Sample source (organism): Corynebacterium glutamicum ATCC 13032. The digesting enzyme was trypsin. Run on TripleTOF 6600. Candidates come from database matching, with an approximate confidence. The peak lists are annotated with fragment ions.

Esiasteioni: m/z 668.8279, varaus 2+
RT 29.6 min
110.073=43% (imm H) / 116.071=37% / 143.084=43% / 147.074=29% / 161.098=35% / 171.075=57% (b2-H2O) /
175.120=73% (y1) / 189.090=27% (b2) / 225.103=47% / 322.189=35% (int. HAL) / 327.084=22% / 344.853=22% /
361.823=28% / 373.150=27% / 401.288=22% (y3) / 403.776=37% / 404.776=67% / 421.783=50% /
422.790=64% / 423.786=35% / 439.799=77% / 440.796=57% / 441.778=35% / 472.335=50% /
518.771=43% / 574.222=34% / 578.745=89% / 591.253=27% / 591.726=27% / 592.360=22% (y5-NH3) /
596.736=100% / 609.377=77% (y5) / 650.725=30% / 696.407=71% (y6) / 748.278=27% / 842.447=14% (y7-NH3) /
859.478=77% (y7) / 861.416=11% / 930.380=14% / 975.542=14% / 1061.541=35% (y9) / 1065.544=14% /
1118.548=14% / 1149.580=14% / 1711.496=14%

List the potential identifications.
STSSDYSHALIR
Certainty: confident

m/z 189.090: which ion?
The ion at m/z 189.090 is b2, corresponding to the first 2 residues (ST), charge 1+.

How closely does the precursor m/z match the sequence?
m/z calculated: 668.8282. Resulting error: -0.5 ppm.

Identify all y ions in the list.
y1, y3, y5, y6, y7 and y9.

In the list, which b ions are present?
b2.